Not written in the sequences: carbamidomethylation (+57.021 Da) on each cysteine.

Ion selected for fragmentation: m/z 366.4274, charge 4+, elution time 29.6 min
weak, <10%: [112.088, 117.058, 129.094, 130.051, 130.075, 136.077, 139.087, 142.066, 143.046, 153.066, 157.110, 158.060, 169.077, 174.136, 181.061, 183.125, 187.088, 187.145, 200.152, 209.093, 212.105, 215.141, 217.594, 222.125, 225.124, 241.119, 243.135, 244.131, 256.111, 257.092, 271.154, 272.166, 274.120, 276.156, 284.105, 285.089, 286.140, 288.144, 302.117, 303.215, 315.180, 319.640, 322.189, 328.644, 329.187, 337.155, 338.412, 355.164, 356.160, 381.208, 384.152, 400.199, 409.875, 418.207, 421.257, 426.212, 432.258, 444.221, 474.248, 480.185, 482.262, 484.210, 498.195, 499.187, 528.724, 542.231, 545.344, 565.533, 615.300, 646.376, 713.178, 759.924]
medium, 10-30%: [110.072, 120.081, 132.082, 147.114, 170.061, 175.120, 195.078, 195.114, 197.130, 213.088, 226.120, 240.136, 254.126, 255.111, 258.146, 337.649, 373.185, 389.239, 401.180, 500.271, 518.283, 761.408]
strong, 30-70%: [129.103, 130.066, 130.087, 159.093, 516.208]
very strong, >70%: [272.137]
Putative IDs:
- RDEN[Deamidated]WDKEIEK (prob. 0.99)
Modifications: deamidation on N4
Intensity explained: 55%
Bond coverage: 9 of 10
From protein: Synapse-associated protein 1 (SYAP1, Q96A49)
Organism: Homo sapiens
Observed mass: 1461.680 Da
Ions assigned: b2 at 272.137, y1-H2O at 129.103, imm(W) at 159.093, b4 at 516.208, y1-NH3 at 130.087, y2-H2O at 258.146, b3 at 401.180, a3 at 373.185, y1 at 147.114, y4 at 518.283, b2-NH3 at 255.111, y4-H2O at 500.271, y3 at 389.239, b2-H2O at 254.126, y6 at 761.408, int. EI-CO at 215.141, y5 at 646.376, y6++ at 381.208, y5-NH3++ at 315.180, y2 at 276.156, int. N[Deamidated]W at 302.117, y7++ at 474.248, int. N[Deamidated]W-CO at 274.120, b4-H2O at 498.195, imm(R-NH3) at 112.088, int. EI-H2O at 225.124, int. EI at 243.135, b3-NH3 at 384.152, int. DK at 244.131, b8-H2O++ at 528.724

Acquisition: Sample: Homo sapiens. The protease here was trypsin. Fragmented using HCD.